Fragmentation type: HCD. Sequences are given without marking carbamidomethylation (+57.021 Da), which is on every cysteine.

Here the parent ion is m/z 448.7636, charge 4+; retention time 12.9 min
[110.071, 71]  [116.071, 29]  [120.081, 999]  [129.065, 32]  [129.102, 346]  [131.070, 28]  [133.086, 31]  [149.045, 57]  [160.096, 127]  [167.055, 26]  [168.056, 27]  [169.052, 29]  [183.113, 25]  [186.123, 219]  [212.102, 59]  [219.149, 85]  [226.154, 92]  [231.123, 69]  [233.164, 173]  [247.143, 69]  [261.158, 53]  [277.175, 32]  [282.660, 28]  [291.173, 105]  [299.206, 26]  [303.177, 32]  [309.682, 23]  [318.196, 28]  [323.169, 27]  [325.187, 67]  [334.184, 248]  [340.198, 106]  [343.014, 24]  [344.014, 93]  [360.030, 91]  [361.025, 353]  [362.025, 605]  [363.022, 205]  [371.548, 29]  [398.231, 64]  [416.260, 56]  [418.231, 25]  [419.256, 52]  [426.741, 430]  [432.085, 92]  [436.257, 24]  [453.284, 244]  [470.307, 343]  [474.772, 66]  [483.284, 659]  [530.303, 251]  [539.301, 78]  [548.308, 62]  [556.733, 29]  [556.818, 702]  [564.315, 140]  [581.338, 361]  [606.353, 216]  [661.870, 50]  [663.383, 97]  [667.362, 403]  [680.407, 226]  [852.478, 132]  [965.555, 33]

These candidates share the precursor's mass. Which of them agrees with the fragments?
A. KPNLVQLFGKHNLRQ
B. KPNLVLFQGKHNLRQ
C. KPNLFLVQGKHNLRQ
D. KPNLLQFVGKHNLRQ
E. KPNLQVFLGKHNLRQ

E fits best. In terms of matched b and y ions, the counts are 14 for A, 12 for B, 11 for C, 11 for D and 19 for E.

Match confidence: very strong, 99%
Fragment assignments: 303.177 y2; 416.260 y3; 530.303 y4; 667.362 y5; 334.184 y5²⁺; 398.231 y6²⁺; 852.478 y7; 426.741 y7²⁺; 965.555 y8; 483.284 y8²⁺; 556.818 y9²⁺; 371.548 y9³⁺; 606.353 y10²⁺; 226.154 b2; 340.198 b3; 453.284 b4; 581.338 b5; 291.173 b5²⁺; 680.407 b6; 129.065 y1-H2O; 418.231 y7-NH3²⁺; 474.772 y8-NH3²⁺; 548.308 y9-NH3²⁺; 661.870 y11-NH3²⁺; 323.169 b3-NH3; 436.257 b4-NH3; 564.315 b5-NH3; 282.660 b5-NH3²⁺; 663.383 b6-NH3; 186.123 int(GK); 212.102 int(PN); 219.149 int(VF-CO); 233.164 int(FL-CO); 247.143 int(VF); 261.158 int(FL); 299.206 int(LGK); 325.187 int(PNL); 110.071 imm. H; 120.081 imm. F